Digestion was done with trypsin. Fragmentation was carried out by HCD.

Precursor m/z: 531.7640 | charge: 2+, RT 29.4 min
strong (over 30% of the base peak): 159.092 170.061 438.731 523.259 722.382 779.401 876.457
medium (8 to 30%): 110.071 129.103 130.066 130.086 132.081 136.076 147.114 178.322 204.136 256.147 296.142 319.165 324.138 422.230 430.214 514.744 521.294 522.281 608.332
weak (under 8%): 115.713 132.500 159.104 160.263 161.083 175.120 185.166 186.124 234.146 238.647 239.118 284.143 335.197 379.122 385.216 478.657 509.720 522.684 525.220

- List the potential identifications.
  WPGNSVSTSK, confident

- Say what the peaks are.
  147.114 → y1
234.146 → y2
335.197 → y3
422.230 → y4
521.294 → y5
608.332 → y6
722.382 → y7
779.401 → y8
876.457 → y9
438.731 → y9++
284.143 → b2
129.103 → y1-H2O
130.086 → y1-NH3
430.214 → y9-NH3++
525.220 → b5-NH3
256.147 → a2
523.259 → parent-NH3++
159.092 → imm. W

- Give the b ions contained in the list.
  b2.

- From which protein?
  Phospholipid-transporting ATPase (RHTO0S_14e04478g, A0A061BC33, Rhodotorula toruloides), residues 224 to 233; the same sequence is also encoded elsewhere (other genes: 2).

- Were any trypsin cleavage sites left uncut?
  None were missed.